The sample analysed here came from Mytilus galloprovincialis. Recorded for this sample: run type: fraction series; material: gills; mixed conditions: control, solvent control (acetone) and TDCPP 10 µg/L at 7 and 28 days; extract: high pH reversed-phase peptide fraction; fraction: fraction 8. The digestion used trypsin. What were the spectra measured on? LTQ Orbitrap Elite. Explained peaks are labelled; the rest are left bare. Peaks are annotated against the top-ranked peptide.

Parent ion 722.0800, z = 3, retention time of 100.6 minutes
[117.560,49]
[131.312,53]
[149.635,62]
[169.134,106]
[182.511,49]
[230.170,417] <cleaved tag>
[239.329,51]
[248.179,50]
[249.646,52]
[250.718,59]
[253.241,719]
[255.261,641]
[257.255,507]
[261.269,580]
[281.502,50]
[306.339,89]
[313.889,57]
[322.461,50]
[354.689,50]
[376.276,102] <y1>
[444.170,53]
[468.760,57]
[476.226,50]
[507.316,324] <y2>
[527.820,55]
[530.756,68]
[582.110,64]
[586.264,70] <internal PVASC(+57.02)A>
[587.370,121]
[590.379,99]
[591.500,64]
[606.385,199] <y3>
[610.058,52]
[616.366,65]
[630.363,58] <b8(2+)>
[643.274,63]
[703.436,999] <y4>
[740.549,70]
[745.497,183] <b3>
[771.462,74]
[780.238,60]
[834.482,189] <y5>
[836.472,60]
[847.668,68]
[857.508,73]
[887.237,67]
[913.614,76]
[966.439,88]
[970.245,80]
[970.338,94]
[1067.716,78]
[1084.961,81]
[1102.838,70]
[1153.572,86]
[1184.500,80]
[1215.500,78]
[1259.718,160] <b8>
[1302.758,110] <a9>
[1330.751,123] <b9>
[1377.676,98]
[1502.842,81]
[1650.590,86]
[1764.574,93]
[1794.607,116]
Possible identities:
- (+229.16)-SAK(+229.16)PVASC(+57.02)AMPVMK(+229.16), probability 0.99
Mods: a TMT 6/10/11-plex tag on the N-terminus, a TMT 6/10/11-plex tag on K3, carbamidomethylation on C8 and a TMT 6/10/11-plex tag on K14
Chemical formula: C86[13C]12H169N20[15N]3O24S3
Calculated monoisotopic mass: 2163.2187 Da
Matched intensity: 33%
Cleavages seen: 7 of 13
Protein match: NADH-ubiquinone oxidoreductase 75 kDa subunit, mitochondrial (MGAL_10B061494, A0A8B6H6W6)
Species: Mytilus galloprovincialis
Neutral mass: 2163.218 Da
Order not fixed by the main ion series: S1-K3, P4-C8